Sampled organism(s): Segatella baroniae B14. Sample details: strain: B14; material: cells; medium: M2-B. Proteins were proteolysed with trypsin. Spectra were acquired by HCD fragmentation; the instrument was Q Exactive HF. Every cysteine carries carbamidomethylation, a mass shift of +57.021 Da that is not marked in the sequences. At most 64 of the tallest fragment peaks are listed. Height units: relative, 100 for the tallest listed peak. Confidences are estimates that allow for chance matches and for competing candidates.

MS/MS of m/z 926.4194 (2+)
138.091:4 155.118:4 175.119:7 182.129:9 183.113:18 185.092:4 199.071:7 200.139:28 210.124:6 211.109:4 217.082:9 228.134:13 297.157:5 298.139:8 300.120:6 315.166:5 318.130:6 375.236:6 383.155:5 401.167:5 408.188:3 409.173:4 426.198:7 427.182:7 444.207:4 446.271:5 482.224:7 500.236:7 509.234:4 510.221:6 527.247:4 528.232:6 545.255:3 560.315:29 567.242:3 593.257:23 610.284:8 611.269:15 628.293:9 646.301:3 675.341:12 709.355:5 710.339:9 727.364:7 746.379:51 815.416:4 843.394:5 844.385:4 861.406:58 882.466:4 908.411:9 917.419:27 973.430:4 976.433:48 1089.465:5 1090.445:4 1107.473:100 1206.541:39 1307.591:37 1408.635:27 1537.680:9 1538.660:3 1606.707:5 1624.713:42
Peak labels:
175.12 y1 +R
375.24 y3 +TV
446.27 y4 +A
560.32 y5 +N
675.34 y6 +D
746.38 y7 +A
861.41 y8 +N[+0.9840]
976.43 y9 +D
1107.47 y10 +M
1206.54 y11 +V
1307.59 y12 +T
1408.64 y13 +T
1537.68 y14 +E
1624.71 y15 +S
228.13 b2 +QV
315.17 b3 +S
444.21 b4 +E
545.26 b5 +T
646.30 b6 +T
843.39 y8-H2O
844.39 y8-NH3
1089.47 y10-H2O
1090.45 y10-NH3
1606.71 y15-H2O
210.12 b2-H2O
211.11 b2-NH3
297.16 b3-H2O
298.14 b3-NH3
426.20 b4-H2O
427.18 b4-NH3
527.25 b5-H2O
528.23 b5-NH3
628.29 b6-H2O
727.36 b7-H2O
973.43 b9-H2O
200.14 a2
917.42 parent-H2O 2+
199.07 internal SE-H2O
217.08 internal SE
300.12 internal SET-H2O
318.13 internal SET
Best candidate: QVSETTVMDN[+0.9840]ADNATVR
Reliability: confident, 99%
Modifications: deamidation on N10 | Molecular formula: C73H122N22O32S | Monoisotopic mass: 1850.8316 Da | Precursor error: -4.0 ppm | Bond coverage: 14 of 16 | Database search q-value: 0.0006 | Observed mass: 1850.824 Da